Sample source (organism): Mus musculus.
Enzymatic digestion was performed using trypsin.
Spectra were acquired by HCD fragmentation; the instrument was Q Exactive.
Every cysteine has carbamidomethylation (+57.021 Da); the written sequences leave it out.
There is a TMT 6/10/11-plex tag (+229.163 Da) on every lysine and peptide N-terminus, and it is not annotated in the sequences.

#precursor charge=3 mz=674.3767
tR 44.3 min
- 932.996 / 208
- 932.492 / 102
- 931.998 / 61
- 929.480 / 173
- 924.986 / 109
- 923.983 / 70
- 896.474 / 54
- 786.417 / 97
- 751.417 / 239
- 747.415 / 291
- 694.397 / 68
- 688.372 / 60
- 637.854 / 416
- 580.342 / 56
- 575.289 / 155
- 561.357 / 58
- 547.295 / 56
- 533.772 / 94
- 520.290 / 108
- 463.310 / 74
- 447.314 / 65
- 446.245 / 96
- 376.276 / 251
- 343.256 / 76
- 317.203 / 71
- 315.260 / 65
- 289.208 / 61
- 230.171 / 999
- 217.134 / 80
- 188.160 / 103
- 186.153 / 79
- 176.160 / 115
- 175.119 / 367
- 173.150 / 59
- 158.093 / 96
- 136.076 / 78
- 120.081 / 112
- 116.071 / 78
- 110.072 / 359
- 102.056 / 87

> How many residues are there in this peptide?
A total of 13 residues.

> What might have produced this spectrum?
1) SEELNKDLNPFTR (secure)

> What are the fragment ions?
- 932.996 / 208 ?
- 932.492 / 102 ?
- 931.998 / 61 ?
- 929.480 / 173 ?
- 924.986 / 109 ?
- 923.983 / 70 ?
- 896.474 / 54 ?
- 786.417 / 97 ?
- 751.417 / 239 b9^2
- 747.415 / 291 y6
- 694.397 / 68 b8^2
- 688.372 / 60 b4
- 637.854 / 416 b7^2
- 580.342 / 56 b6^2
- 575.289 / 155 b3
- 561.357 / 58 ?
- 547.295 / 56 a3
- 533.772 / 94 ?
- 520.290 / 108 y4
- 463.310 / 74 ?
- 447.314 / 65 ?
- 446.245 / 96 b2
- 376.276 / 251 ?
- 343.256 / 76 ?
- 317.203 / 71 b1
- 315.260 / 65 ?
- 289.208 / 61 a1
- 230.171 / 999 intact tag
- 217.134 / 80 ?
- 188.160 / 103 ?
- 186.153 / 79 ?
- 176.160 / 115 ?
- 175.119 / 367 y1
- 173.150 / 59 ?
- 158.093 / 96 y1-17
- 136.076 / 78 ?
- 120.081 / 112 F immonium
- 116.071 / 78 ?
- 110.072 / 359 ?
- 102.056 / 87 E immonium